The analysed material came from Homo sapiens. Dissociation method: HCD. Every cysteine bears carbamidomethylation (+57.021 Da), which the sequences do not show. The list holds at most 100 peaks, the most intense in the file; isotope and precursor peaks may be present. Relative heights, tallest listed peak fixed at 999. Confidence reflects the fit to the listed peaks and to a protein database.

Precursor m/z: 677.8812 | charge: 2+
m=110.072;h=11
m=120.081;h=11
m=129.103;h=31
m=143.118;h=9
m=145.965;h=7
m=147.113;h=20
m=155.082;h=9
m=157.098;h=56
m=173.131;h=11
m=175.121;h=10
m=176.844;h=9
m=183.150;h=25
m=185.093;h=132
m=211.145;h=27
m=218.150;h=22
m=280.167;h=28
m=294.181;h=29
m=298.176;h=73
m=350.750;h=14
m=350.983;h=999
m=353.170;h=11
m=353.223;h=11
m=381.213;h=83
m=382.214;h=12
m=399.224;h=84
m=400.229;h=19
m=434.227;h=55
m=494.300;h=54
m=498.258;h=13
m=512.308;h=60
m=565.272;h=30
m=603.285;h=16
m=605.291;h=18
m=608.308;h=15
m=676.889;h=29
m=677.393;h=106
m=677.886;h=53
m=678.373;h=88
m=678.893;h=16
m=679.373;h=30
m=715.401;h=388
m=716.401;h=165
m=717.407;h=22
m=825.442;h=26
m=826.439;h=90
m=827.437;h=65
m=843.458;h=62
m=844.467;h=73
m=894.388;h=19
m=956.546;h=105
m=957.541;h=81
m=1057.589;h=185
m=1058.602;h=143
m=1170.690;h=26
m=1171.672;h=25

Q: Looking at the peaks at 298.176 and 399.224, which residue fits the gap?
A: Measured gap 101.048 versus residue mass 101.048: a match to threonine (T).

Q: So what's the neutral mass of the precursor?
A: Mass (neutral) 1353.748 Da, computed as (m/z − 1.00728) × 2.

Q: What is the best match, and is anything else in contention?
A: SPITLQPALSEAK
Chance of being right: 99%
Other candidates: nothing close

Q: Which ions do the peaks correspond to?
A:
715.401	y7
1057.589	y10
716.401	y7 13C
185.093	b2
956.546	y9
826.439	y8-17
399.224	b4
381.213	b4-18
298.176	b3
827.437	y8-17 13C
843.458	y8
512.308	b5
157.098	a2
434.227	y4
494.300	b5-18
677.886	parent^2+
129.103	y1-18
280.167	b3-18
211.145	int PI
825.442	y8-18
183.150	int PI-28
717.407	y7 13C2
218.150	y2
147.113	y1
400.229	b4 13C
498.258	int PALSE
382.214	b4-18 13C

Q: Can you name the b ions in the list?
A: b2, b3, b4 and b5.